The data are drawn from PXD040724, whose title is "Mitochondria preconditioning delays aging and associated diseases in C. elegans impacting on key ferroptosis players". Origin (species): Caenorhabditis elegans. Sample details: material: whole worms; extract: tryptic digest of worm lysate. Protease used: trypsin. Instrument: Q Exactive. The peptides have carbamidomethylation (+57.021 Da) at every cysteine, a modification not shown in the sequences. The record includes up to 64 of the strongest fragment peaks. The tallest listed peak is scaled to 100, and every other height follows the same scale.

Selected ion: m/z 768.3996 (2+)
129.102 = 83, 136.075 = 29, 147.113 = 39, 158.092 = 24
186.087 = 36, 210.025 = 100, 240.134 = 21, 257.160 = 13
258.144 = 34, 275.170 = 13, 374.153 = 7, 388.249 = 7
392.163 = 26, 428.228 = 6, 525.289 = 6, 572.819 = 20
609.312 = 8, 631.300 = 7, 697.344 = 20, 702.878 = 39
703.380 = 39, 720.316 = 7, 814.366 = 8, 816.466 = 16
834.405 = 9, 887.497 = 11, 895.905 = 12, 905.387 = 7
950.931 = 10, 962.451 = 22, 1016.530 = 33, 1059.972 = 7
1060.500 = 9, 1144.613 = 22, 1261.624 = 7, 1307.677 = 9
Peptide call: MPYKEAIEWLQK
Match confidence: 99%
PTMs: none
Error: -0.5 ppm
Matched intensity: 63%
Backbone bonds with an ion: 11 of 11
Source protein: Asparagine--tRNA ligase, cytoplasmic (nars-1, Q19722)
Residues: 388-399
Neutral mass: 1534.785 Da
Ions assigned:
129.102 = 83 y1-H2O, 136.075 = 29 imm Y, 147.113 = 39 y1, 158.092 = 24 ?
186.087 = 36 ?, 210.025 = 100 ?, 240.134 = 21 ?, 257.160 = 13 y2-H2O
258.144 = 34 y2-NH3, 275.170 = 13 y2, 374.153 = 7 b3-H2O, 388.249 = 7 y3
392.163 = 26 b3, 428.228 = 6 internal-WLQ, 525.289 = 6 ?, 572.819 = 20 y9 2+
609.312 = 8 ?, 631.300 = 7 b5-H2O, 697.344 = 20 ?, 702.878 = 39 y11 2+
703.380 = 39 y5, 720.316 = 7 ?, 814.366 = 8 ?, 816.466 = 16 y6
834.405 = 9 ?, 887.497 = 11 y7, 895.905 = 12 ?, 905.387 = 7 ?
950.931 = 10 ?, 962.451 = 22 b8, 1016.530 = 33 y8, 1059.972 = 7 ?
1060.500 = 9 ?, 1144.613 = 22 y9, 1261.624 = 7 b10, 1307.677 = 9 y10